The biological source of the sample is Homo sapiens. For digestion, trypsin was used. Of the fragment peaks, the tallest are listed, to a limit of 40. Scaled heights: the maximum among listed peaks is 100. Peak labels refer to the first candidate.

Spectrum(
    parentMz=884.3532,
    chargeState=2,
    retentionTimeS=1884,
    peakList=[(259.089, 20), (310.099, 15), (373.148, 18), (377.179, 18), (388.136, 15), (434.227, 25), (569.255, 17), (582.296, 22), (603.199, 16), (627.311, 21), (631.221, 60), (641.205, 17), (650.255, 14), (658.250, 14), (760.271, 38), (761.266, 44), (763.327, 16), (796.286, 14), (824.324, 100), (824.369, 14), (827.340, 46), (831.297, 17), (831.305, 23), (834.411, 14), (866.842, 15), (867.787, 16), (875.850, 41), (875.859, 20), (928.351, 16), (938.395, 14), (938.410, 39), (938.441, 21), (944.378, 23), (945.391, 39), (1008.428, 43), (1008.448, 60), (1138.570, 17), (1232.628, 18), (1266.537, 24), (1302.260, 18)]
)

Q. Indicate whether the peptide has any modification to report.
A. Affirmative: phosphorylation on Y9.

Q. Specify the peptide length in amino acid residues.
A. Length: 14 residues.

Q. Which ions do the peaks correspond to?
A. 434.227: y4; 824.324: y6 +Y(+79.97)F; 1008.448: y8 +AI; 569.255: y9^2 +E; 1266.537: y10 +E; 827.340: y13^2 +EEE; 631.221: b5; 760.271: b6 +E; 831.297: b7 +A; 944.378: b8 +I; 875.850: precursor-17^2; 388.136: int(EEE)

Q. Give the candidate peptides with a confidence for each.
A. NEEEEEAIY(+79.97)FSAEK
Match probability: 95%
Competing matches: nothing close

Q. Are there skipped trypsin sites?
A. None.

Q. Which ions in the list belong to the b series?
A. b5, b6, b7 and b8.